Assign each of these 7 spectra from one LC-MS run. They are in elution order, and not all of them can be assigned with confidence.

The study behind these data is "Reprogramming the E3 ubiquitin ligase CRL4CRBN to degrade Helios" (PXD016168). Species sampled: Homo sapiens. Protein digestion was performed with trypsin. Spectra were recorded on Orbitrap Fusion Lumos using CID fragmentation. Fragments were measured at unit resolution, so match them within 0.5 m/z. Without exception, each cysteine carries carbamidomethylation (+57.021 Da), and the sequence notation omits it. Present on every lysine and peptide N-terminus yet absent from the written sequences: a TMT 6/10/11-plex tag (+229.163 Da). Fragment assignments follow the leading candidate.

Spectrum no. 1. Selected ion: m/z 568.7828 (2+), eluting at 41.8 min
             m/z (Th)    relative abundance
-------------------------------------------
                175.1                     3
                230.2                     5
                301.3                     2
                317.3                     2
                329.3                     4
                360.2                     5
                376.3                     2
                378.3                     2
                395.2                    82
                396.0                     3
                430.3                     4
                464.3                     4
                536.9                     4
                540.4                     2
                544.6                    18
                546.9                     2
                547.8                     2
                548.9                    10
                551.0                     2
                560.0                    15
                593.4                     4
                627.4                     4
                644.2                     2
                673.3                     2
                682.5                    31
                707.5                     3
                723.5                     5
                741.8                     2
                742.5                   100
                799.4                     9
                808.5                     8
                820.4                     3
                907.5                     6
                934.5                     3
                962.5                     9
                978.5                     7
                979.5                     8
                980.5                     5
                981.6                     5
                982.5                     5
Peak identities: 544.6 is y5+ | 560.0 is p-H2O++ | 962.5 is b7+ | 593.4 is b3+ | 329.3 is y3-NH3+ | 430.3 is y4-NH3+ | 175.1 is y1+ | 820.4 is y7+ | 934.5 is a7+ | 317.3 is b1+
Candidate: SEM(ox)PTNGR 35%

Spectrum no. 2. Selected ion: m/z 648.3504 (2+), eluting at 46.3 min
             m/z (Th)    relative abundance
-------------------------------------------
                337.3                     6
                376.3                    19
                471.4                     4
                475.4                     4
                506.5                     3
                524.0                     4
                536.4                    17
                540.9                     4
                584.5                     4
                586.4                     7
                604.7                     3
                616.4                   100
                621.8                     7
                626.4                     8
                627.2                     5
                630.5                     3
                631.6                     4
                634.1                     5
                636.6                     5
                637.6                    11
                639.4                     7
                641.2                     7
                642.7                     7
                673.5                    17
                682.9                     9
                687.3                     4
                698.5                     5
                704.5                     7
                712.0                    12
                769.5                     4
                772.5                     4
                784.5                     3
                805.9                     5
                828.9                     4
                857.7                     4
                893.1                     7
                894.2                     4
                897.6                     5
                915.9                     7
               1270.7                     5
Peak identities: none
Candidate: unassigned

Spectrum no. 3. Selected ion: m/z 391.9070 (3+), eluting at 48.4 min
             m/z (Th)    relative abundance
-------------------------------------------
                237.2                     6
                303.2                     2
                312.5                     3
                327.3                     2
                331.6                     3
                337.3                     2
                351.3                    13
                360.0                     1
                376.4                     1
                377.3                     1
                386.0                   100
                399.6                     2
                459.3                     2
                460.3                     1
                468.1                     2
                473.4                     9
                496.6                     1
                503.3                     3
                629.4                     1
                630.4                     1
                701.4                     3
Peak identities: none
Candidate: unidentified

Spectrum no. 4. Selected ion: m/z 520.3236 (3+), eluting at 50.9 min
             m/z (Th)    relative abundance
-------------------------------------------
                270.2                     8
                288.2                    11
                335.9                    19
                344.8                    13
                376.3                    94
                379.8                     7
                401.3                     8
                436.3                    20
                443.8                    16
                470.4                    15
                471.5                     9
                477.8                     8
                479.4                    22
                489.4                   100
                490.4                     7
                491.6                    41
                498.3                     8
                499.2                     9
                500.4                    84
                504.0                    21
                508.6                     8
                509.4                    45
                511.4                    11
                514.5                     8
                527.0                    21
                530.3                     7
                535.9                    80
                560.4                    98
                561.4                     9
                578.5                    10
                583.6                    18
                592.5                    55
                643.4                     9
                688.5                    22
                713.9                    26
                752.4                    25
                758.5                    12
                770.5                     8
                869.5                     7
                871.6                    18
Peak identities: none
Candidate: no confident match

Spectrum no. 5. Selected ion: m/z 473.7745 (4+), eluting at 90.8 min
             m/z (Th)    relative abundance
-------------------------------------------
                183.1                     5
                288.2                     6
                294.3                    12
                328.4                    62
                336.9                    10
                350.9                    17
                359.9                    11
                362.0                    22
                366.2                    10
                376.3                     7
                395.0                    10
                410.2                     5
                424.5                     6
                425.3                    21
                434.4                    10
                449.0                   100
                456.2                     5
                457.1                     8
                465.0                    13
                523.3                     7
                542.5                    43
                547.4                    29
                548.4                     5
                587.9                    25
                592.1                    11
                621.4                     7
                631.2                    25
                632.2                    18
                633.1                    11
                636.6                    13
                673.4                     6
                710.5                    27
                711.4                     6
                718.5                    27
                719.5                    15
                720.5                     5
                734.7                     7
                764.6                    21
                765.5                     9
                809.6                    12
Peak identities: none
Candidate: no reliable match

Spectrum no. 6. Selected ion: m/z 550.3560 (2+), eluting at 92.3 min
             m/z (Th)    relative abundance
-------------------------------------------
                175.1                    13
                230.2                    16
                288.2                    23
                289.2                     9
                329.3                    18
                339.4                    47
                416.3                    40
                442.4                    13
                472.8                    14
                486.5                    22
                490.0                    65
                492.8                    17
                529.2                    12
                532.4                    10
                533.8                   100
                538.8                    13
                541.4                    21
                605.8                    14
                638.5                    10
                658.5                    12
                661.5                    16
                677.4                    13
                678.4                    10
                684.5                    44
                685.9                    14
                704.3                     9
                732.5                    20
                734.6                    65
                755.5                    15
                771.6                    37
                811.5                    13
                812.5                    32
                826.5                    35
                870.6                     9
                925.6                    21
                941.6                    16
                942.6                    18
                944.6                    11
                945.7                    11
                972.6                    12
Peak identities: 684.5 is b4+ | 416.3 is y4+ | 771.6 is y7+ | 826.5 is b6+ | 925.6 is b7+ | 541.4 is p-H2O++ | 329.3 is b1+ | 755.5 is b5+ | 442.4 is b2+ | 175.1 is y1+ | 658.5 is y6+
Candidate: VLLEAAVR 85%
Modified residues: only the fixed ones
Protein match: Iron-responsive element-binding protein 2 (IREB2, P48200)

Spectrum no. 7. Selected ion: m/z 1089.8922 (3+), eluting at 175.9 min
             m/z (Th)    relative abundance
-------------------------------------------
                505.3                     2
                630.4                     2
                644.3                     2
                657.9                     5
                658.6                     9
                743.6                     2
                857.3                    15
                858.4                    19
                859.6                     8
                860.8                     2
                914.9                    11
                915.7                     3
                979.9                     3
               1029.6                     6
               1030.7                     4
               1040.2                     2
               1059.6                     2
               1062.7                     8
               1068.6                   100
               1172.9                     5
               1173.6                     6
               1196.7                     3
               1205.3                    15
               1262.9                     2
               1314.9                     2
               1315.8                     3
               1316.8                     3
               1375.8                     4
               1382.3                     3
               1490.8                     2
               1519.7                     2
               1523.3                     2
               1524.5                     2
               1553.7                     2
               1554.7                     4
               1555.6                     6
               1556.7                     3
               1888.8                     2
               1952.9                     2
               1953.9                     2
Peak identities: none
Candidate: unidentified